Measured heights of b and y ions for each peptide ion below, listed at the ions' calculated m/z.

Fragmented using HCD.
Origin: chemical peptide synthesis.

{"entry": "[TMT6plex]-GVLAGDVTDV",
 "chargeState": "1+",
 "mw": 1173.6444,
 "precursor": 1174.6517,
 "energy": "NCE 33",
 "mz_values": [287.192, 386.260, 499.344, 570.381, 627.403, 742.430, 789.399, 841.498, 942.546, 1057.573],
 "intensity_values": [13, 41, 49, 40, 11, 100, 1, 26, 12, 36],
 "annotation": ["b1", "b2", "b3", "b4", "b5", "b6", "y8", "b7", "b8", "b9"]}

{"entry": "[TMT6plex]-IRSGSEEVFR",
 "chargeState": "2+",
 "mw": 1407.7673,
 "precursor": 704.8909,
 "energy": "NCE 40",
 "mz_values": [175.119, 322.187, 343.254, 421.256, 430.245, 494.767, 499.355, 533.767, 544.301, 550.298, 617.835, 766.373, 823.394, 859.484, 910.427, 988.526, 1087.594],
 "intensity_values": [100, 6, 14, 23, 14, 45, 7, 3, 10, 13, 13, 4, 7, 10, 16, 28, 5],
 "annotation": ["y1", "y2", "b1", "y3", "b6^2+", "b7^2+", "b2", "y9^2+", "b8^2+", "y4", "b9^2+", "y6", "y7", "b6", "y8", "b7", "b8"]}

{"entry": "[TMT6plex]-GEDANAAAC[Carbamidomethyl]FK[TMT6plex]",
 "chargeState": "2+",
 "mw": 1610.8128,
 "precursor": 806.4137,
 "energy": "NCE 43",
 "mz_values": [287.192, 376.276, 416.234, 523.344, 531.261, 602.298, 683.375, 716.341, 754.412, 787.378, 825.449, 858.415, 896.486, 929.453, 1010.529, 1081.566, 1089.483],
 "intensity_values": [17, 29, 26, 18, 100, 21, 14, 56, 11, 31, 7, 21, 4, 7, 1, 2, 3],
 "annotation": ["b1", "y1", "b2", "y2", "b3", "b4", "y3", "b5", "y4", "b6", "y5", "b7", "y6", "b8", "y7", "y8", "b9"]}